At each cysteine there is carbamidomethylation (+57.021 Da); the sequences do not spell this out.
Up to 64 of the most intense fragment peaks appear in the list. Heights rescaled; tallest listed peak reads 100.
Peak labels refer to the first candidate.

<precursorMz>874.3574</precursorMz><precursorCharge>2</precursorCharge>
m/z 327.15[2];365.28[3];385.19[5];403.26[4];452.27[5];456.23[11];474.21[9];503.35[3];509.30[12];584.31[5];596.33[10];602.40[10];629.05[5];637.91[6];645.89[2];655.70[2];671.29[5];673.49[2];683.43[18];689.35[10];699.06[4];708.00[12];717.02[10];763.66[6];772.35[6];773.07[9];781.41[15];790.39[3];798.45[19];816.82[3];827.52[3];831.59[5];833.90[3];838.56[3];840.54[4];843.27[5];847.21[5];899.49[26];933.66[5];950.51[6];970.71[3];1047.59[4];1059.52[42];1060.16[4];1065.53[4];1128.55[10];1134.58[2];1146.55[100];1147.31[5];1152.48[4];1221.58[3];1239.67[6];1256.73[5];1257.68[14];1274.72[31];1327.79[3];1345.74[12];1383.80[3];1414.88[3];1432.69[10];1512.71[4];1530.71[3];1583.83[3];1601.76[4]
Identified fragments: y3 = 365.28 | y4 = 452.27 | y5 = 509.30 | y6 = 596.33 | y7 = 683.43 | y8 = 798.45 | y9 = 899.49 | y10 = 1059.52 | y11 = 1146.55 | y12 = 1274.72 | y12++ = 637.91 | y13 = 1345.74 | y13++ = 673.49 | y14 = 1432.69 | y14++ = 717.02 | b4 = 403.26 | b5 = 474.21 | b6 = 602.40 | b7 = 689.35 | b9 = 950.51 | b10 = 1065.53 | b11 = 1152.48 | b12 = 1239.67 | b15 = 1530.71 | b16 = 1601.76 | y11-H2O = 1128.55 | y12-H2O = 1256.73 | y12-NH3 = 1257.68 | y14-H2O++ = 708.00 | b4-H2O = 385.19 | b5-H2O = 456.23 | b6-H2O = 584.31 | b7-H2O = 671.29 | b10-H2O = 1047.59 | b11-H2O = 1134.58 | b12-H2O = 1221.58 | b15-H2O = 1512.71 | y8-NH3 or y15++ = 781.41
Plausible peptides:
1) DAESAQSCTDSSGSFAK: confident
Modified residues: only the fixed ones; Monoisotopic mass: 1746.7003 Da; Mass error: -0.0 ppm; Intensity explained: 82%; Cleavages seen: 14 of 16; Order not shown by the fragments: D1-E3

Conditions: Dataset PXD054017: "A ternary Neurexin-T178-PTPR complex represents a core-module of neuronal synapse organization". The study covers Mus musculus and Rattus norvegicus. Proteins were proteolysed with trypsin. MS2 resolution: low (0.5 m/z tolerance).